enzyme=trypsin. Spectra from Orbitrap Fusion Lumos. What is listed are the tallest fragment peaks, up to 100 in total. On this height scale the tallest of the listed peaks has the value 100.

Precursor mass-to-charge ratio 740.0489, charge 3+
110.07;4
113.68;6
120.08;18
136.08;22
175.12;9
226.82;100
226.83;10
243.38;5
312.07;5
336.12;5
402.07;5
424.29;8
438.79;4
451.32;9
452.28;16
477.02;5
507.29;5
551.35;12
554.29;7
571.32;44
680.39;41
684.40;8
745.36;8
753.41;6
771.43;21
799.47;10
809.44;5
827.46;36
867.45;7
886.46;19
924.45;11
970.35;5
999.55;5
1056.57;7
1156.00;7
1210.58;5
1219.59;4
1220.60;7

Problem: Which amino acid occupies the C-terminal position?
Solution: R, arginine.

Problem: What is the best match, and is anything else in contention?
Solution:
- [+304.2071]-FVEFYGDGLDSLPLADR (prob. 99%)

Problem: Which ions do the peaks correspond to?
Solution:
y5 571.32
b3 680.39
b4 827.46
imm(Y) 136.08
y7 771.43
y8 886.46
imm(F) 120.08
b1 452.28
b2 551.35
a4 799.47
y1 175.12
a1 424.29
y6 684.40
y5-NH3 554.29
y10 1056.57
b8 iso1 1220.60
y9 999.55
b4-H2O 809.44
y12-H2O 1210.58
internal YGD 336.12
b8 1219.59

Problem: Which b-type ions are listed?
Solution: b1, b2, b3, b4 and b8.

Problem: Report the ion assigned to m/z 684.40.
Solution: You are looking at y6 at m/z 684.40, which corresponds to the last 6 residues (LPLADR), charge 1+.

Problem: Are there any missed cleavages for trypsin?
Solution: Missed cleavages: none.

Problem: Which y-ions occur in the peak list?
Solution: y1, y5, y6, y7, y8, y9 and y10.